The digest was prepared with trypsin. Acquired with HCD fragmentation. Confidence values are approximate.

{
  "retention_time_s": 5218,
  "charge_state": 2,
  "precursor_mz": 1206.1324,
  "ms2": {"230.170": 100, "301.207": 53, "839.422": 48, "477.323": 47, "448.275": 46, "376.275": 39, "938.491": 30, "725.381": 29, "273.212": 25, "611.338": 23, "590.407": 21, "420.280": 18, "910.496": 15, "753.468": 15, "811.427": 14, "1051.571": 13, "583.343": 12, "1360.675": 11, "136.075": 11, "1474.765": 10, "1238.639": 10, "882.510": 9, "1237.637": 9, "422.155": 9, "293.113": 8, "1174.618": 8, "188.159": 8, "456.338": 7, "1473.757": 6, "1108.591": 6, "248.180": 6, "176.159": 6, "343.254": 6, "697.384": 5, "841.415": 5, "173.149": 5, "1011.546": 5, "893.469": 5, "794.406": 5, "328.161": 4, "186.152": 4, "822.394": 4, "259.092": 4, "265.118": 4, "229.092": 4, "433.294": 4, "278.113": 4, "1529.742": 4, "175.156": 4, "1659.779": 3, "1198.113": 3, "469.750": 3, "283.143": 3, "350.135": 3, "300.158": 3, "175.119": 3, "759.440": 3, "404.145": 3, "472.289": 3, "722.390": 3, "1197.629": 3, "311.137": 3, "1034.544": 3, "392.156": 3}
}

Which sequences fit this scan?
1) [TMT6plex]-AFYNNVLGEYEEYITK[TMT6plex] (confidence 99%)

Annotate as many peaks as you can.
mz,ion
136.075,Imm-Y
229.092,int. NN
230.170,tag ion
259.092,int. EE
265.118,int. EY-CO
273.212,a1
278.113,int. YN
283.143,int. FY-CO
293.113,int. EY
301.207,b1
311.137,int. FY
328.161,int. NNV
350.135,int. GEY
376.275,y1
392.156,int. YNN
404.145,int. EYE-H2O
420.280,a2
422.155,int. EYE
448.275,b2
477.323,y2
583.343,a3
590.407,y3
611.338,b3
697.384,a4
725.381,b4
753.468,y4
811.427,a5
822.394,b5-NH3
839.422,b5
882.510,y5
910.496,a6
938.491,b6
1011.546,y6
1034.544,b7-NH3
1051.571,b7
1108.591,b8
1174.618,y7
1237.637,b9
1238.639,b9 isotope
1360.675,y9
1473.757,y10
1474.765,y10 isotope
1529.742,b11

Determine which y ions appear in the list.
y1, y2, y3, y4, y5, y6, y7, y9 and y10.

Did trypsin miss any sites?
Missed cleavages: none.

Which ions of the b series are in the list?
b1, b2, b3, b4, b5, b6, b7, b8, b9 and b11.

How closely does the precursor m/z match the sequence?
Expected m/z 1206.1304; deviation +1.7 ppm.